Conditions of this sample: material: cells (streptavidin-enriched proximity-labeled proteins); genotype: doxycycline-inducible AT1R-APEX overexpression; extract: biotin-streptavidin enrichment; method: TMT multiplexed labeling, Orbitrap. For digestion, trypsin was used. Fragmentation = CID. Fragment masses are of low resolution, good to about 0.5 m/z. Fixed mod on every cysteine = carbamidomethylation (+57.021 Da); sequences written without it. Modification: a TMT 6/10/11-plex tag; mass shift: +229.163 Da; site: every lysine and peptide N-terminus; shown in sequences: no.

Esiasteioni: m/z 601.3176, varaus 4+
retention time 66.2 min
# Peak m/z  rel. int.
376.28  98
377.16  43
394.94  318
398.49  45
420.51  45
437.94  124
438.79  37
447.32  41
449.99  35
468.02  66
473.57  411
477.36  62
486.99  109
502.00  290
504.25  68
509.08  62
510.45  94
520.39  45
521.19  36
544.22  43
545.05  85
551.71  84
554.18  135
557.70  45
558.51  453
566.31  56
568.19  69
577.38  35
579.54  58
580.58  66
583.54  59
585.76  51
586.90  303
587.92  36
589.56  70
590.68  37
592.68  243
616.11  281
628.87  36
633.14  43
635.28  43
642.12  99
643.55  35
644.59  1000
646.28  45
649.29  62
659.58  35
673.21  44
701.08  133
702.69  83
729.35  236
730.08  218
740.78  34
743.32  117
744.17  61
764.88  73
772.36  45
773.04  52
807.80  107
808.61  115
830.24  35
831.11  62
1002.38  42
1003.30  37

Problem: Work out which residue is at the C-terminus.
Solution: Lysine (K)

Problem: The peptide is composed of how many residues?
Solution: 18 amino acid residues.

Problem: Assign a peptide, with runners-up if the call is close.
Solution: DSDPVMAGIGEEIAHFQK
Est. probability: 99%

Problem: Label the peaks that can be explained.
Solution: 376.28 [y1]; 504.25 [y2]; 394.94 [y4^2+]; 616.11 [y8^2+]; 644.59 [y9^2+]; 701.08 [y10^2+]; 729.35 [y11^2+]; 764.88 [y12^2+]; 510.45 [y12^3+]; 554.18 [y13^3+]; 743.32 [b5]; 437.94 [b6^2+]; 473.57 [b7^2+]; 1002.38 [b8]; 502.00 [b8^2+]; 558.51 [b9^2+]; 586.90 [b10^2+]; 807.80 [b14^2+]; 486.99 [y6^2+ or y11^3+]; 744.17 [b5 13C]

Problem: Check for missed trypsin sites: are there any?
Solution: None were missed.

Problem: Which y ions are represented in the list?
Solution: y1, y2, y4, y8, y9, y10, y11, y12 and y13.

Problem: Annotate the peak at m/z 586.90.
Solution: The peak at m/z 586.90 belongs to b10^2+, i.e. the first 10 residues (DSDPVMAGIG), charge 2+.

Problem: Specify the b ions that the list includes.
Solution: b5, b6, b7, b8, b9, b10 and b14.